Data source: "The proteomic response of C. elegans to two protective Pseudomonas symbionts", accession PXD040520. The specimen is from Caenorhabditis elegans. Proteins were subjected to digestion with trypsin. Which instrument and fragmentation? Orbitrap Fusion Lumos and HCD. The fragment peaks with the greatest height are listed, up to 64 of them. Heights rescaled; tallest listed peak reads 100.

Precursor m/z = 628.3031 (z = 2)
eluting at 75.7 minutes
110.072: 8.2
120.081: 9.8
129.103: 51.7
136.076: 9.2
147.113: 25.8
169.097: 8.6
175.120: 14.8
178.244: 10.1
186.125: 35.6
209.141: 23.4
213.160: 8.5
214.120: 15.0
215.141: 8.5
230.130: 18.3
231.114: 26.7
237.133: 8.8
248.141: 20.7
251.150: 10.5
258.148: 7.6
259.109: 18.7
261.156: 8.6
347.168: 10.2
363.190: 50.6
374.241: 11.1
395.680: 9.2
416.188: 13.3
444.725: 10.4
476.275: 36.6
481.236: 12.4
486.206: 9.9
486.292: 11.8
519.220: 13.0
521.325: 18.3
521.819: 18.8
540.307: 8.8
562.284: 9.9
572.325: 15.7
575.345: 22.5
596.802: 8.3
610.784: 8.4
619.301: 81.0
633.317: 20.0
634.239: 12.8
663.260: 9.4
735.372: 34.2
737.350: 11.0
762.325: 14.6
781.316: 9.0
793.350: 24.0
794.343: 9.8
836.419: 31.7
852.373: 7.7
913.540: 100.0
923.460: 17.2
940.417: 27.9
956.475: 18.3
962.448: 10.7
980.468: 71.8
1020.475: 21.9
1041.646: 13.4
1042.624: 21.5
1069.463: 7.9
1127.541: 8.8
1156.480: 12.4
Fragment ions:
147.113 → y1 +K
363.190 → y3 +SE
476.275 → y4 +L
575.345 → y5 +V
735.372 → y6 +C[Carbamidomethyl]
836.419 → y7 +T
923.460 → y8 +S
1127.541 → y10 +FG
980.468 → b9
129.103 → y1-H2O
258.148 → y2-H2O
259.109 → b2-NH3
663.260 → b6-H2O
762.325 → b7-H2O
962.448 → b9-H2O
248.141 → a2
619.301 → parent-H2O++
120.081 → imm F
Call: QFGSTC[Carbamidomethyl]VLSEK (prob. 99%)
Modified residues: carbamidomethylation on C6 | Precursor error: +0.2 ppm | Cleavages seen: 9 of 10 | Protein match: DNA topoisomerase 2 top-2 (top-2, Q23670) | Location: 422-432 | Organism: Caenorhabditis elegans | Order taken from the database: F2-G3